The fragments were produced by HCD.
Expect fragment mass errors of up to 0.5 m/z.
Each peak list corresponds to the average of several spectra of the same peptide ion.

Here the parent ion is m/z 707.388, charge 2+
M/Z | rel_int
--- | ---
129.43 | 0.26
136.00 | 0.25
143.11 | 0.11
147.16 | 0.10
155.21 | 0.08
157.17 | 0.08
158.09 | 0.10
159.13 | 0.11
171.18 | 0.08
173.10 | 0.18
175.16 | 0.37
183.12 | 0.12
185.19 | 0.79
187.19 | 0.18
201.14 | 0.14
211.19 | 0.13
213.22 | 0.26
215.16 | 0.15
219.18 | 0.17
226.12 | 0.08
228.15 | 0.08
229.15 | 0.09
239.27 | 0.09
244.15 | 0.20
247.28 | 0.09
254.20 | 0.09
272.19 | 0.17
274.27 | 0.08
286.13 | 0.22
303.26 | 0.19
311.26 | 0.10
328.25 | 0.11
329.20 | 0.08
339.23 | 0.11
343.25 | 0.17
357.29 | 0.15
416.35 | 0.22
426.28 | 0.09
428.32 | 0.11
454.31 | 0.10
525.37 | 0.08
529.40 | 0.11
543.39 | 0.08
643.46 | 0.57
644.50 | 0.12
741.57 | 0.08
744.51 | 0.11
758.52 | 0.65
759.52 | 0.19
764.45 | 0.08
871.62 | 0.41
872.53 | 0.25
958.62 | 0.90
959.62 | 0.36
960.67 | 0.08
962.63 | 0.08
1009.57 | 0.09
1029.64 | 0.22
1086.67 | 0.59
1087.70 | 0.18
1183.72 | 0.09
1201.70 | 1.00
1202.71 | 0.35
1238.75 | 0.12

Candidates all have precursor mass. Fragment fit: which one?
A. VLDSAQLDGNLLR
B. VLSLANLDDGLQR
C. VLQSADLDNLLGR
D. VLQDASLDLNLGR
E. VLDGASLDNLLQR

(E)

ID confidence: 99%
Fragment assignments:
175.16  y1
303.26  y2
416.35  y3
529.40  y4
643.46  y5
758.52  y6
871.62  y7
958.62  y8
1029.64  y9
1086.67  y10
1201.70  y11
213.22  b2
328.25  b3
543.39  b6
157.17  y1-H2O
1183.72  y11-H2O
525.37  b6-H2O
185.19  a2
357.29  a4
428.32  a5
644.50  y5 isotope
759.52  y6 isotope
872.53  y7 isotope
959.62  y8 isotope
1087.70  y10 isotope
1202.71  y11 isotope